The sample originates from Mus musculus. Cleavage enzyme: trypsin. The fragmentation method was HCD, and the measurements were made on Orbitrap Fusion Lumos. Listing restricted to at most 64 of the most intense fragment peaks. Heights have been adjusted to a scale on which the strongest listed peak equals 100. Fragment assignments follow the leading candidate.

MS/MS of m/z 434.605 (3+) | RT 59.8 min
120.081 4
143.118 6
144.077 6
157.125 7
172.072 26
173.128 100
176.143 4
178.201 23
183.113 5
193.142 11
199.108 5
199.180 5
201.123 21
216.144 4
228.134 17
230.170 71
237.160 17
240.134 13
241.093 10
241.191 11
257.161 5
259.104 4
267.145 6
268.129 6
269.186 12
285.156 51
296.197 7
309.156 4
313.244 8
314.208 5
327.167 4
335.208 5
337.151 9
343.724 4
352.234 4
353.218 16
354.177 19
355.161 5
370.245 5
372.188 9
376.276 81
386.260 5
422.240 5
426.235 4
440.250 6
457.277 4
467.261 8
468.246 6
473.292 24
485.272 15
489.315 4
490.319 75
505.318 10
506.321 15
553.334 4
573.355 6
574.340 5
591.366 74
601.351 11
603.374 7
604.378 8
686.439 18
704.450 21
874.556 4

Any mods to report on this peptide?
Yes (a TMT 6/10/11-plex tag on K10).

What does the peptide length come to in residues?
It contains 10 residues.

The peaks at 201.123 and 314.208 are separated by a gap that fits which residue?
The two peaks differ by 113.085; this matches leucine or isoleucine (L/I), residue mass 113.084.

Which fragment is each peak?
376.28 (y(1)), 490.32 (y(2)), 591.37 (y(3)), 704.45 (y(4)), 874.56 (y(6)), 201.12 (b(2)), 314.21 (b(3)), 485.27 (b(5)), 473.29 (y(2)-17), 573.36 (y(3)-18), 574.34 (y(3)-17), 686.44 (y(4)-18), 343.72 (y(4)-18^2), 183.11 (b(2)-18), 296.20 (b(3)-18), 467.26 (b(5)-18), 468.25 (b(5)-17), 173.13 (a(2)), 457.28 (a(5)), 144.08 (int. NG-28), 172.07 (int. NG), 228.13 (int. IN), 285.16 (int. ING), 230.17 (cleaved tag)

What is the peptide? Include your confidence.
1. SLINGILTNK(tmt) [0.99]

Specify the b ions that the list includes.
b2, b3 and b5.

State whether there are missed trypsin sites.
Missed cleavages: none.